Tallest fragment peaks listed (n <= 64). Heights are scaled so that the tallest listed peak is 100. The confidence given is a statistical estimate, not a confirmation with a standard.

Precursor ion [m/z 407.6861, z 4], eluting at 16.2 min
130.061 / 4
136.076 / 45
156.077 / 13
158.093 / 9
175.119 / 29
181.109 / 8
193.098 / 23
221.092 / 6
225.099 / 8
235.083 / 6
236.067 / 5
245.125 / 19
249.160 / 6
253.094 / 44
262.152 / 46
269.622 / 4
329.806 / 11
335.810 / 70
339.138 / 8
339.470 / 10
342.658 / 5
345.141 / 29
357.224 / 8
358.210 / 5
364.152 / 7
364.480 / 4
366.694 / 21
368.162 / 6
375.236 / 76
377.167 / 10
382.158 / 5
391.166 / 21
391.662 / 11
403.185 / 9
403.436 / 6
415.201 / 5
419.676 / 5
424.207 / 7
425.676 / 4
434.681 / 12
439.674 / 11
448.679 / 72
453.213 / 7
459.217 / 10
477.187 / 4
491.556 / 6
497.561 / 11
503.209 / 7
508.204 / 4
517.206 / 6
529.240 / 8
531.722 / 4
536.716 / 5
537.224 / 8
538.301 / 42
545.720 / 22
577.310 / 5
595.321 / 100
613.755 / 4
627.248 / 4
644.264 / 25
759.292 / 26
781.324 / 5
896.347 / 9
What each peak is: 175.119 y1+ | 262.152 y2+ | 375.236 y3+ | 538.301 y4+ | 595.321 y5+ | 366.694 y6++ | 424.207 y7++ | 459.217 y11+++ | 497.561 y12+++ | 253.094 b2+ | 269.622 b4++ | 781.324 b6+ | 391.166 b6++ | 896.347 b7+ | 448.679 b7++ | 517.206 b8++ | 345.141 b8+++ | 545.720 b9++ | 364.152 b9+++ | 627.248 b10++ | 158.093 y1-NH3+ | 245.125 y2-NH3+ | 357.224 y3-H2O+ | 358.210 y3-NH3+ | 577.310 y5-H2O+ | 415.201 y7-H2O++ | 235.083 b2-H2O+ | 236.067 b2-NH3+ | 382.158 b6-H2O++ | 439.674 b7-H2O++ | 508.204 b8-H2O++ | 536.716 b9-H2O++ | 225.099 a2+ | 403.185 p-H2O++++ | 193.098 internal-GY-CO | 221.092 internal-GY | 529.240 internal-N[+0.9840]ERQ | 136.076 immonium Y | 403.436 p-H2O++++ M+1
Peptide matches:
  HN[+0.9840]ERQDDHGYISR [90%]
Mods: deamidation on N2; Monoisotopic mass: 1626.7135 Da; Precursor error: +1.1 ppm; Backbone bonds with an ion: 10 of 12; Protein match: Alpha-crystallin A chain (CRYAA, P02489); Protein positions: 100-112; Protein's organism: Homo sapiens; Neutral mass: 1626.715 Da; Order taken from the database: E3-R4, Q5-D6

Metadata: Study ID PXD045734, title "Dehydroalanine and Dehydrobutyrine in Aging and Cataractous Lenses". organism=Homo sapiens. Experimental condition: material: lens fiber cells; extract: urea-insoluble fraction. The enzyme used for digestion was trypsin. These are HCD spectra acquired on Q Exactive.